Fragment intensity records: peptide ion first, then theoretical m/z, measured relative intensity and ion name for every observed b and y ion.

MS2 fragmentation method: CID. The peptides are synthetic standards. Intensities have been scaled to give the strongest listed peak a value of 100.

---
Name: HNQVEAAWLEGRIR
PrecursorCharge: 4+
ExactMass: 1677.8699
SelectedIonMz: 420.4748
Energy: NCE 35
moz: [175.119, 190.587, 210.794, 240.122, 248.489, 251.166, 252.109, 288.203, 304.643, 310.515, 315.688, 334.194, 340.162, 357.873, 372.230, 375.680, 380.168, 400.888, 433.910, 444.304, 464.565, 465.269, 468.720, 476.597, 479.236, 500.788, 501.326, 502.260, 525.262, 536.307, 589.783, 600.828, 608.279, 618.294, 630.368, 650.362, 679.316, 696.344, 714.391, 743.452, 750.353, 771.413, 936.432]
rel: [1, 1, 1, 19, 1, 2, 2, 2, 27, 7, 4, 9, 19, 17, 17, 16, 26, 10, 3, 1, 1, 37, 3, 2, 16, 26, 15, 2, 2, 100, 1, 77, 11, 1, 1, 1, 7, 1, 1, 1, 3, 1, 1]
ion: ["y1", "b3++", "y5+++", "b4++", "y6+++", "y4++", "b2", "y2", "b5++", "y7+++", "y5++", "y8+++", "b6++", "y9+++", "y6++", "b7++", "b3", "y10+++", "y11+++", "y3", "b12+++", "y7++", "b8++", "y12+++", "b4", "y8++", "y4", "b13+++", "b9++", "y9++", "b10++", "y10++", "b5", "b11++", "y5", "y11++", "b6", "b12++", "y12++", "y6", "b7", "y13++", "b8"]

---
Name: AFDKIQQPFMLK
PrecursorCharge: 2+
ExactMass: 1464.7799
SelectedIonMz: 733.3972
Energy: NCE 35
moz: [219.113, 260.197, 334.140, 352.192, 382.212, 391.237, 416.222, 446.241, 462.235, 538.282, 538.306, 566.831, 575.319, 624.344, 635.359, 660.344, 703.377, 763.417, 831.436, 891.476, 928.489, 1004.560, 1075.557, 1132.655, 1206.598, 1247.682, 1319.682]
rel: [2, 10, 7, 2, 2, 13, 2, 3, 17, 10, 10, 51, 63, 52, 100, 17, 37, 21, 49, 85, 4, 95, 12, 8, 23, 12, 29]
ion: ["b2", "y2", "b3", "b6++", "y6++", "y3", "b7++", "y7++", "b4", "b9++", "y4", "y9++", "b5", "y10++", "y5", "b11++", "b6", "y6", "b7", "y7", "b8", "y8", "b9", "y9", "b10", "y10", "b11"]

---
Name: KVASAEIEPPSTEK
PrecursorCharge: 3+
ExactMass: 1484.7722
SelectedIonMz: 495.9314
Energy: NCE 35
moz: [147.113, 189.105, 228.171, 229.142, 276.155, 281.148, 293.663, 299.208, 329.674, 350.205, 377.203, 386.240, 394.195, 414.727, 450.737, 457.277, 463.253, 464.235, 511.779, 515.259, 555.295, 561.288, 586.320, 594.293, 605.819, 658.341, 670.341, 679.346, 699.404, 787.383, 828.446, 900.467]
rel: [1, 1, 1, 1, 1, 2, 2, 3, 84, 24, 1, 3, 8, 83, 7, 2, 8, 5, 1, 1, 1, 7, 29, 1, 1, 100, 2, 2, 20, 10, 27, 1]
ion: ["y1", "y3++", "b2", "b5++", "y2", "y5++", "b6++", "b3", "y6++", "b7++", "y3", "b4", "y7++", "b8++", "y8++", "b5", "b9++", "y4", "b10++", "y9++", "b11++", "y5", "b6", "y11++", "b12++", "y6", "b13++", "y13++", "b7", "y7", "b8", "y8"]

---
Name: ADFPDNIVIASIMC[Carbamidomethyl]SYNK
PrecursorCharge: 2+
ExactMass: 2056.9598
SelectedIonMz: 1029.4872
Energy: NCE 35
moz: [334.140, 424.219, 431.193, 511.251, 537.241, 546.219, 643.318, 660.262, 671.282, 699.860, 773.346, 802.322, 862.921, 872.415, 915.406, 936.455, 985.499, 993.969, 1002.438, 1056.536, 1073.475, 1143.568, 1186.559, 1256.652, 1285.628, 1387.693, 1398.712, 1512.755, 1547.723, 1627.782, 1634.755, 1724.835, 1797.819, 1871.903, 1911.862]
rel: [1, 4, 1, 14, 1, 2, 8, 4, 21, 1, 29, 47, 81, 31, 25, 55, 49, 5, 74, 22, 100, 7, 83, 6, 96, 7, 9, 6, 4, 2, 2, 6, 1, 1, 2]
ion: ["b3", "y3", "b4", "y4", "y9++", "b5", "y11++", "b6", "y5", "y12++", "b7", "y6", "y15++", "b8", "y7", "y16++", "b9", "y17++", "y8", "b10", "y9", "b11", "y10", "b12", "y11", "b13", "y12", "y13", "b14", "y14", "b15", "y15", "b16", "y16", "b17"]

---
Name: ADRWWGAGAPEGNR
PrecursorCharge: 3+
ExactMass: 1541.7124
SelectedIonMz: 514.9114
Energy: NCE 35
moz: [172.090, 175.119, 187.071, 238.117, 265.130, 286.643, 289.162, 322.162, 343.172, 346.183, 350.672, 358.169, 386.191, 386.680, 414.702, 422.198, 450.709, 475.226, 486.228, 507.741, 529.252, 534.754, 572.279, 599.275, 627.786, 643.316, 678.831, 700.337, 715.331, 771.374, 772.353, 828.396, 843.390, 900.411, 971.448, 1068.501]
rel: [1, 1, 1, 1, 1, 66, 1, 3, 2, 6, 4, 1, 3, 3, 3, 12, 9, 6, 84, 1, 1, 1, 100, 7, 1, 3, 1, 8, 4, 1, 2, 1, 5, 3, 22, 1]
ion: ["b3++", "y1", "b2", "y4++", "b4++", "y5++", "y2", "y6++", "b3", "y3", "y7++", "b5++", "y8++", "b6++", "y9++", "b7++", "b8++", "y4", "b9++", "y10++", "b4", "b10++", "y5", "b11++", "b12++", "y6", "y12++", "y7", "b5", "y8", "b6", "y9", "b7", "b8", "b9", "b10"]

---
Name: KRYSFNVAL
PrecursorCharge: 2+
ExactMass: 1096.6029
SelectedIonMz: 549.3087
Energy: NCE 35
moz: [203.139, 268.153, 285.203, 302.207, 341.687, 398.709, 448.243, 448.267, 483.761, 485.261, 535.299, 563.319, 650.351, 682.367, 796.410, 813.414, 895.478, 966.516, 969.515]
rel: [5, 4, 7, 1, 1, 6, 57, 57, 100, 4, 3, 1, 1, 13, 11, 4, 16, 4, 4]
ion: ["y2", "b4++", "b2", "y3", "b5++", "b6++", "b7++", "b3", "b8++", "y8++", "b4", "y5", "y6", "b5", "b6", "y7", "b7", "b8", "y8"]